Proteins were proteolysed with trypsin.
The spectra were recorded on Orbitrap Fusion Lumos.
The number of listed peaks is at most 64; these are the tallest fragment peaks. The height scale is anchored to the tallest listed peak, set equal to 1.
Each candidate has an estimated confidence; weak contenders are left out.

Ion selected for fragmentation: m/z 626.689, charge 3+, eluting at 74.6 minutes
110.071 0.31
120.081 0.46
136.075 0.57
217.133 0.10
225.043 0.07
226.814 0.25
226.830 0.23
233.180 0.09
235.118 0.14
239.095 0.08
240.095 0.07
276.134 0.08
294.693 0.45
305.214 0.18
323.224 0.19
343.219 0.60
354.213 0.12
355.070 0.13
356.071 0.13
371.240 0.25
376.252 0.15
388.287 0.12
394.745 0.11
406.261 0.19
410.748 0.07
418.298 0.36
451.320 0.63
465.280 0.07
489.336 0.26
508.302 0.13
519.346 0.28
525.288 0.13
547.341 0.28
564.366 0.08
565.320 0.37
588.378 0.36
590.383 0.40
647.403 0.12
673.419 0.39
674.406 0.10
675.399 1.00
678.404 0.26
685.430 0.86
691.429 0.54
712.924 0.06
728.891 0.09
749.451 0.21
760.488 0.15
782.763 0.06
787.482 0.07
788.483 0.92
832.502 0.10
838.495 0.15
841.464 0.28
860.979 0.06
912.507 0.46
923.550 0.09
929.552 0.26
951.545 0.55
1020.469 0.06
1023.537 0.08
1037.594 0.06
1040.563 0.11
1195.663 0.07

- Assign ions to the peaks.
  371.240 -> y3, 508.302 -> y4, 565.320 -> y5, 678.404 -> y6, 841.464 -> y7, 912.507 -> y8, 1040.563 -> y9, 406.261 -> b1, 519.346 -> b2, 590.383 -> b3, 691.429 -> b4, 838.495 -> b5, 1037.594 -> b7, 354.213 -> y3-NH3, 1023.537 -> y9-NH3, 673.419 -> b4-H2O, 110.071 -> imm(H), 120.081 -> imm(F), 136.075 -> imm(Y), 305.214 -> cleaved tag

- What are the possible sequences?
  (tmtpro)-TIATFQAYLGHPVR
Reliability: very high
Probably mixed in: (tmtpro)-IEQLYPFPHK(tmtpro)/3 at m/z 627.37, with 451.320 -> y1, 547.341 -> b2, 588.378 -> y2, 675.399 -> b3, 685.430 -> y3, 788.483 -> b4, 832.502 -> y4, 929.552 -> y5, 951.545 -> b5, 1195.663 -> b7